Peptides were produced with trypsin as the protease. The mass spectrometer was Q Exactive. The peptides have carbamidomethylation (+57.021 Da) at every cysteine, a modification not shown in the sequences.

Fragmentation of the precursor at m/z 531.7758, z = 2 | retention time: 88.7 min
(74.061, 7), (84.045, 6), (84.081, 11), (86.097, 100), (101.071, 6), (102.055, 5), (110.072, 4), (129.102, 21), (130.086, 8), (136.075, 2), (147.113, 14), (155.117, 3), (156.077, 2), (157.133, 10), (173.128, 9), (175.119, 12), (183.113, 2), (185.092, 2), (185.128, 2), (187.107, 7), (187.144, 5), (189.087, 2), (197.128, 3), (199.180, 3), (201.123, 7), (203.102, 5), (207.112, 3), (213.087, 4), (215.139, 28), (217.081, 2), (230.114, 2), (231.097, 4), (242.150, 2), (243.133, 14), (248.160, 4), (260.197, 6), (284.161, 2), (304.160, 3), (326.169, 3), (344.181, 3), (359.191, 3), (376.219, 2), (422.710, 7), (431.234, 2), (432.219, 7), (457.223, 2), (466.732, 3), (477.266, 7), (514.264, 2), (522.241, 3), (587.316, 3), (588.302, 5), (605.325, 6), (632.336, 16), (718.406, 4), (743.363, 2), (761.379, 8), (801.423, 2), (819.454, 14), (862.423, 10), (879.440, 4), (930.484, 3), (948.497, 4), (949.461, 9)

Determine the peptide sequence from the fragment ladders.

The uncharged mass of the precursor at m/z 531.7758 (2+) is 1061.537 Da.

y ions, from the C-terminus, starting at water plus a proton (19.018):
y1 175.119: +156.101 = R
y2 304.160: +129.041 = E
y3 432.219: +128.059 = Q
y5 632.336: +200.117 = a mass that would fit L/I + S, or T + V
y6 761.379: +129.043 = E
y7 862.423: +101.044 = T
y8 949.461: +87.038 = S
Remaining mass between the last y ion and MH+: 113.08 = L/I

From these steps alone: LSTE(200.117 Da)QER. Each L may be isoleucine.

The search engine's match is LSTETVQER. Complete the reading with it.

200.117: TV, 200.116 by calculation
Peptide mass: 1061.535 Da (calculated).

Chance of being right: 99%
Labelled peaks:
imm(T)	74.061
imm(E-H2O)	84.045
imm(L/I)	86.097
imm(Q)	101.071
imm(E)	102.055
a2	173.128
y1	175.119
b2-H2O	183.113
int ST	189.087
b2	201.123
int TE-CO	203.102
int TE-H2O	213.087
int TE	231.097
b3-H2O	284.161
y2	304.160
y7-H2O++	422.710
y3	432.219
y4-NH3	514.264
y5	632.336
y6-H2O	743.363
y6	761.379
y7	862.423
y8	949.461